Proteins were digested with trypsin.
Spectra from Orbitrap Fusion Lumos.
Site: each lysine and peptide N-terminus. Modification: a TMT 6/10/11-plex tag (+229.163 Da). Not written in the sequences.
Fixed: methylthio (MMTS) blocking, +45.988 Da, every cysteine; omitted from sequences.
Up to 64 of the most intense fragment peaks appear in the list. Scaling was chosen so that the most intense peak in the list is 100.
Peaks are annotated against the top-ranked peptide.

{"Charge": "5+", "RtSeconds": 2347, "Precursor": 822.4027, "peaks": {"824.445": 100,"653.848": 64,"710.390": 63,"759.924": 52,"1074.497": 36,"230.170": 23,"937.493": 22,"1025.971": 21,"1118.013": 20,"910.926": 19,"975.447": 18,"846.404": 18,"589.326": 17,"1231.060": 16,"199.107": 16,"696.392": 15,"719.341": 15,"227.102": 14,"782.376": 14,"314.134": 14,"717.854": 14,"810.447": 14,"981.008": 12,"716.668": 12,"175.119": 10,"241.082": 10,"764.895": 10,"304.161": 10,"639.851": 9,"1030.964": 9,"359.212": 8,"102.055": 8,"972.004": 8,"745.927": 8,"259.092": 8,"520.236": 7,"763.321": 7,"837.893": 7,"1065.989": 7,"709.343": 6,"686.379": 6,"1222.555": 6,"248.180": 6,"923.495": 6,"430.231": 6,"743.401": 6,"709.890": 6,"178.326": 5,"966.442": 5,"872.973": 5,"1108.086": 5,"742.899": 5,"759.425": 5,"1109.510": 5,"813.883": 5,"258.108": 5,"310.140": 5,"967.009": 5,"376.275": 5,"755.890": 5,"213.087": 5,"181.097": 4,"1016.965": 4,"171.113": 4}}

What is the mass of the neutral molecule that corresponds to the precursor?
Mass (neutral) 4106.977 Da, computed as (m/z − 1.00728) × 5.

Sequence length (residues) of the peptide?
It has 30 residues.

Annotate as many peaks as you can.
175.119: y1 +R
304.161: y2 +E
520.236: y4 +SE
763.321: y6 +NE
717.854: y10^2
782.376: y11^2 +E
846.404: y12^2 +Q
910.926: y13^2 +E
975.447: y14^2 +E
1025.971: y15^2 +T
1074.497: y16^2 +P
716.668: y16^3
1118.013: y17^2 +S
1231.060: y19^2 +PE
359.212: b1 +E
719.341: b5
589.326: b7^2 +TK
653.848: b8^2 +E
710.390: b9^2 +L
759.924: b10^2 +V
824.445: b11^2 +E
872.973: b12^2 +P
937.493: b13^2 +E
981.008: b14^2 +S
709.343: y10-NH3^2
837.893: y12-NH3^2
966.442: y14-H2O^2
1016.965: y15-H2O^2
1065.989: y16-NH3^2
1109.510: y17-NH3^2
1222.555: y19-NH3^2
972.004: b14-H2O^2
171.113: int. PT-CO
181.097: int. PT-H2O
199.107: int. PT
227.102: int. EP
241.082: int. EE-H2O
258.108: int. EQ
259.092: int. EE
314.134: int. PES
102.055: imm. E
230.170: tag ion

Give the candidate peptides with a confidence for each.
ETGSDTKELVEPESPTEEQEQGKENESEER
Posterior probability: 0.99

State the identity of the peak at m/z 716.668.
The peak at m/z 716.668 is the ion y16^3, which here means the last 16 residues (PTEEQEQGKENESEER), charge 3+.

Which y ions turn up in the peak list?
y1, y2, y4, y6, y10, y11, y12, y13, y14, y15, y16, y17 and y19.

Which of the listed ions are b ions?
b1, b5, b7, b8, b9, b10, b11, b12, b13 and b14.